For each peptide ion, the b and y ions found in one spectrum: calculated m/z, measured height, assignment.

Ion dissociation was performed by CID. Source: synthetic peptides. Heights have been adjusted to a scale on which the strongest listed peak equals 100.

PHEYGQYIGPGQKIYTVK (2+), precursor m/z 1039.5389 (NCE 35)
[347.229, 7] [y3]
[364.162, 7] [b3]
[510.292, 17] [y4]
[527.225, 6] [b4]
[584.246, 6] [b5]
[602.358, 3] [y11²⁺]
[623.376, 13] [y5]
[683.890, 1] [y12²⁺]
[712.305, 23] [b6]
[728.354, 4] [b13²⁺]
[747.919, 3] [y13²⁺]
[751.471, 10] [y6]
[776.430, 9] [y14²⁺]
[784.896, 3] [b14²⁺]
[857.962, 4] [y15²⁺]
[866.428, 14] [b15²⁺]
[875.368, 42] [b7]
[879.530, 7] [y7]
[916.952, 4] [b16²⁺]
[922.483, 6] [y16²⁺]
[936.551, 3] [y8]
[988.452, 100] [b8]
[991.013, 35] [y17²⁺]
[1033.604, 12] [y9]
[1045.474, 10] [b9]
[1090.625, 94] [y10]
[1142.526, 3] [b10]
[1199.548, 4] [b11]
[1203.710, 32] [y11]
[1327.607, 13] [b12]
[1366.773, 16] [y12]
[1455.702, 7] [b13]
[1494.832, 4] [y13]
[1551.853, 32] [y14]
[1568.786, 7] [b14]
[1714.916, 7] [y15]
[1731.849, 4] [b15]
[1843.959, 3] [y16]

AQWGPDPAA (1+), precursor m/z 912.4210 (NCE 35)
[258.145, 3] [y3]
[386.182, 2] [b3]
[443.204, 6] [b4]
[470.225, 13] [y5]
[527.246, 32] [y6]
[655.283, 26] [b6]
[713.325, 100] [y7]
[752.336, 2] [b7]
[823.373, 44] [b8]

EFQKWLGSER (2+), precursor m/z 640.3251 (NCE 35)
[391.194, 10] [y3]
[405.177, 5] [b3]
[438.240, 5] [y7²⁺]
[448.215, 48] [y4]
[502.270, 14] [y8²⁺]
[533.272, 5] [b4]
[561.299, 57] [y5]
[575.804, 33] [y9²⁺]
[719.351, 10] [b5]
[747.378, 100] [y6]
[832.435, 10] [b6]
[875.473, 33] [y7]
[1003.532, 10] [y8]

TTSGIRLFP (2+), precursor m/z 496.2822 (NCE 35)
[203.103, 11] [b2]
[263.139, 6] [y2]
[290.135, 1] [b3]
[365.216, 6] [b7²⁺]
[376.223, 2] [y3]
[395.235, 7] [y7²⁺]
[438.751, 52] [b8²⁺]
[445.758, 2] [y8²⁺]
[460.240, 7] [b5]
[532.324, 9] [y4]
[616.341, 4] [b6]
[645.408, 3] [y5]
[702.430, 5] [y6]
[729.425, 6] [b7]
[789.462, 39] [y7]
[876.494, 100] [b8]

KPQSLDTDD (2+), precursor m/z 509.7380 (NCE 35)
[226.155, 18] [b2]
[249.072, 28] [y2]
[335.182, 5] [b6²⁺]
[350.119, 18] [y3]
[354.214, 21] [b3]
[385.706, 8] [b7²⁺]
[441.246, 15] [b4]
[443.219, 100] [b8²⁺]
[465.146, 46] [y4]
[554.330, 46] [b5]
[578.230, 10] [y5]
[665.262, 26] [y6]
[669.357, 54] [b6]
[770.404, 59] [b7]
[793.321, 15] [y7]
[885.431, 77] [b8]
[890.374, 3] [y8]

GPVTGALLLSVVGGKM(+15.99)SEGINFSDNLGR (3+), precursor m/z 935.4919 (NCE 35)
[345.224, 3] [y3]
[355.198, 6] [b4]
[404.701, 1] [y7²⁺]
[412.219, 2] [b5]
[459.267, 14] [y4]
[483.256, 6] [b6]
[574.294, 14] [y5]
[596.340, 13] [b7]
[611.297, 2] [y11²⁺]
[654.813, 2] [y12²⁺]
[661.326, 47] [y6]
[675.411, 3] [b15²⁺]
[709.424, 21] [b8]
[728.330, 5] [y13²⁺]
[748.929, 10] [b16²⁺]
[792.378, 21] [y14²⁺]
[808.395, 43] [y7]
[820.888, 65] [y15²⁺]
[822.508, 50] [b9]
[849.399, 96] [y16²⁺]
[856.966, 31] [b18²⁺]
[885.477, 32] [b19²⁺]
[898.933, 83] [y17²⁺]
[909.540, 23] [b10]
[922.438, 72] [y8]
[942.019, 8] [b20²⁺]
[948.468, 25] [y18²⁺]
[991.984, 72] [y19²⁺]
[999.040, 33] [b21²⁺]
[1008.609, 7] [b11]
[1035.522, 11] [y9]
[1048.526, 98] [y20²⁺]
[1072.575, 40] [b22²⁺]
[1092.543, 39] [y10]
[1105.068, 87] [y21²⁺]
[1107.677, 28] [b12]
[1116.091, 19] [b23²⁺]
[1161.610, 55] [y22²⁺]
[1164.699, 20] [b13]
[1173.604, 11] [b24²⁺]
[1197.128, 35] [y23²⁺]
[1221.586, 11] [y11]
[1225.639, 74] [y24²⁺]
[1230.626, 3] [b25²⁺]
[1276.163, 100] [y25²⁺]
[1287.168, 26] [b26²⁺]
[1308.618, 8] [y12]
[1315.678, 10] [b27²⁺]
[1325.697, 17] [y26²⁺]
[1349.815, 9] [b15]
[1455.653, 3] [y13]
[1496.850, 4] [b16]
[1697.791, 1] [y16]
[1712.925, 3] [b18]
[1883.031, 1] [b20]

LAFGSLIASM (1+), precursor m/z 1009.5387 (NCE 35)
[332.197, 1] [b3]
[389.218, 1] [b4]
[476.250, 10] [b5]
[534.296, 7] [y5]
[589.334, 72] [b6]
[621.328, 5] [y6]
[678.349, 4] [y7]
[702.419, 100] [b7]
[773.456, 91] [b8]
[825.417, 39] [y8]
[860.488, 54] [b9]
[896.455, 2] [y9]

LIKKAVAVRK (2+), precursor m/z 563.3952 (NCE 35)
[227.175, 2] [b2]
[303.214, 3] [y2]
[355.270, 5] [b3]
[386.264, 21] [y7²⁺]
[402.282, 8] [y3]
[450.311, 85] [y8²⁺]
[473.319, 23] [y4]
[483.365, 12] [b4]
[490.342, 48] [b9²⁺]
[506.853, 9] [y9²⁺]
[554.402, 100] [b5]
[572.388, 24] [y5]
[643.425, 85] [y6]
[653.471, 6] [b6]
[724.508, 9] [b7]
[771.520, 76] [y7]
[823.576, 5] [b8]
[899.615, 18] [y8]
[979.677, 5] [b9]

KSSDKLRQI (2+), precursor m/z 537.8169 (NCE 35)
[416.262, 8] [y3]
[418.193, 18] [b4]
[430.253, 4] [y7²⁺]
[472.270, 20] [b8²⁺]
[473.769, 32] [y8²⁺]
[529.346, 100] [y4]
[657.441, 24] [y5]
[659.372, 2] [b6]
[772.468, 4] [y6]
[815.473, 6] [b7]
[859.500, 10] [y7]
[946.532, 16] [y8]

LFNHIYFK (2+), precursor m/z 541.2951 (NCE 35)
[261.160, 13] [b2]
[294.181, 12] [y2]
[354.197, 2] [y5²⁺]
[375.203, 3] [b3]
[394.708, 1] [b6²⁺]
[411.219, 37] [y6²⁺]
[457.245, 22] [y3]
[468.242, 2] [b7²⁺]
[484.753, 42] [y7²⁺]
[512.262, 59] [b4]
[570.329, 19] [y4]
[625.346, 15] [b5]
[707.388, 21] [y5]
[788.409, 17] [b6]
[821.430, 100] [y6]
[935.477, 34] [b7]
[968.499, 6] [y7]